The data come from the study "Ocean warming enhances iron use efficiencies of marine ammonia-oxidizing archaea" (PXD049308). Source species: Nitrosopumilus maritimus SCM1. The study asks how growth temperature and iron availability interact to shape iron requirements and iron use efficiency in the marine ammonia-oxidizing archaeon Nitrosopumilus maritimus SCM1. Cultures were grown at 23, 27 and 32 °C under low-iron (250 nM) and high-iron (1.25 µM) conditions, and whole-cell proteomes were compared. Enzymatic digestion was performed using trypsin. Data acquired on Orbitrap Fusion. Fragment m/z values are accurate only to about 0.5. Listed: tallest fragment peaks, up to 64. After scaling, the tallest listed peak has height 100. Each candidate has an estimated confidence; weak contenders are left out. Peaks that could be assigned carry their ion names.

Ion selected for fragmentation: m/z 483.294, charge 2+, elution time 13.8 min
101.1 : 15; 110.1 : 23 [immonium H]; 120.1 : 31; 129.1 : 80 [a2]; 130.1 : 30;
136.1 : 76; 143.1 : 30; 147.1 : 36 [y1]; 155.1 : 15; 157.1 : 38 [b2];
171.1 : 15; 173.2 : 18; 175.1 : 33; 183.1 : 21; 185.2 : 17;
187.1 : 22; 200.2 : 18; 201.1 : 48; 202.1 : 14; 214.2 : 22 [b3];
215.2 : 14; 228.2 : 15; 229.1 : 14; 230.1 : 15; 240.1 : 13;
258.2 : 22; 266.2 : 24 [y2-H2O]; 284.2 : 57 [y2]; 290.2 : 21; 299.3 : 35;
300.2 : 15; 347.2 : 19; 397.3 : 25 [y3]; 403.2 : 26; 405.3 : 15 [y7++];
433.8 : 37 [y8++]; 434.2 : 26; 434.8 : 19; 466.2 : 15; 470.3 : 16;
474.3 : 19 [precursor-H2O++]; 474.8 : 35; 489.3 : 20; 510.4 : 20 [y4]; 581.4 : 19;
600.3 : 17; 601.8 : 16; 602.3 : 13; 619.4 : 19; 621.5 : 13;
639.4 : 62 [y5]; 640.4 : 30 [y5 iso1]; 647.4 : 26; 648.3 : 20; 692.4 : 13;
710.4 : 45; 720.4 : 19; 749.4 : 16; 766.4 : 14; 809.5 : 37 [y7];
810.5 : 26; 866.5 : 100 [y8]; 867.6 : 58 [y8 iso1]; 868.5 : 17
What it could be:
* VGGIEIIHK - 0.99
Modifications: none | Matched intensity: 40% | Cleavages seen: 8 of 8 | From protein: Carbamoyl phosphate synthase arginine-specific large chain (Nmar_1085, A9A4K3) | Protein positions: 983-991 | Species: Nitrosopumilus maritimus | Precursor neutral mass: 964.573 Da